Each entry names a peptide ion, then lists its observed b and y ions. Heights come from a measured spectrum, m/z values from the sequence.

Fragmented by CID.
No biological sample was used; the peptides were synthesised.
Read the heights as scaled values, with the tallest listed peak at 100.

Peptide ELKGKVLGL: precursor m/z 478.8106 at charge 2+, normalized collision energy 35
189.123 / 16 "y2"
243.134 / 3 "b2"
265.189 / 1 "y5++"
302.207 / 10 "y3"
328.211 / 1 "b6++"
357.747 / 40 "y7++"
371.229 / 1 "b3"
401.276 / 3 "y4"
413.263 / 34 "b8++"
414.289 / 100 "y8++"
428.250 / 2 "b4"
529.371 / 3 "y5"
556.345 / 2 "b5"
586.392 / 57 "y6"
655.414 / 3 "b6"
714.487 / 21 "y7"
768.498 / 5 "b7"
825.519 / 5 "b8"
827.571 / 1 "y8"

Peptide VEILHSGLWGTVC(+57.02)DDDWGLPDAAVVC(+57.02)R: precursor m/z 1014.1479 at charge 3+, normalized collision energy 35
296.676 / 1 "b5++"
335.150 / 2 "y2"
338.184 / 1 "y6++"
340.192 / 2 "b6++"
342.202 / 4 "b3"
425.245 / 3 "b8++"
434.218 / 8 "y3"
444.224 / 4 "y8++"
455.286 / 1 "b4"
500.766 / 4 "y9++"
518.285 / 4 "b9++"
529.277 / 1 "y10++"
533.286 / 9 "y4"
546.795 / 2 "b10++"
592.345 / 3 "b5"
597.319 / 3 "b11++"
604.324 / 7 "y5"
622.316 / 5 "y11++"
646.854 / 3 "b12++"
675.361 / 12 "y6"
679.377 / 3 "b6"
679.830 / 3 "y12++"
736.399 / 6 "b7"
737.343 / 11 "y13++"
784.382 / 10 "b14++"
790.388 / 9 "y7"
794.857 / 6 "y14++"
841.896 / 6 "b15++"
849.483 / 17 "b8"
874.872 / 19 "y15++"
887.440 / 100 "y8"
899.409 / 18 "b16++"
974.930 / 14 "y17++"
992.449 / 56 "b17++"
1000.524 / 10 "y9"
1003.441 / 6 "y18++"
1020.960 / 1 "b18++"
1035.562 / 12 "b9"
1057.546 / 26 "y10"
1077.502 / 37 "b19++"
1092.584 / 5 "b10"
1096.480 / 11 "y19++"
1126.028 / 8 "b20++"
1153.022 / 8 "y20++"
1181.533 / 4 "y21++"
1183.542 / 7 "b21++"
1193.631 / 8 "b11"
1219.060 / 11 "b22++"
1243.625 / 16 "y11"
1254.579 / 21 "b23++"
1292.700 / 12 "b12"
1293.579 / 13 "y23++"
1304.113 / 15 "b24++"
1350.121 / 8 "y24++"
1353.647 / 8 "b25++"
1406.663 / 5 "y25++"
1433.662 / 10 "b26++"
1452.730 / 2 "b13"
1471.184 / 1 "y26++"
1473.679 / 5 "y13"
1567.757 / 3 "b14"
1797.811 / 3 "b16"
1847.805 / 1 "y16"
1983.891 / 1 "b17"

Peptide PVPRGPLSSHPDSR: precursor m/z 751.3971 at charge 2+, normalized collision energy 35
262.151 / 52 "y2"
294.181 / 1 "b3"
359.224 / 1 "b7++"
377.178 / 1 "y3"
393.180 / 1 "y7++"
446.256 / 1 "b9++"
450.282 / 5 "b4"
474.231 / 6 "y4"
498.249 / 1 "y9++"
507.304 / 2 "b5"
514.785 / 1 "b10++"
526.760 / 1 "y10++"
563.312 / 1 "b11++"
604.357 / 1 "b6"
611.290 / 3 "y5"
620.825 / 5 "b12++"
653.337 / 16 "y12++"
698.322 / 5 "y6"
702.871 / 3 "y13++"
717.441 / 2 "b7"
785.354 / 2 "y7"
804.473 / 1 "b8"
891.505 / 2 "b9"
898.438 / 1 "y8"
995.490 / 5 "y9"
1028.564 / 18 "b10"
1052.512 / 17 "y10"
1125.616 / 1 "b11"
1240.643 / 100 "b12"
1305.666 / 1 "y12"
1327.675 / 2 "b13"
1404.734 / 1 "y13"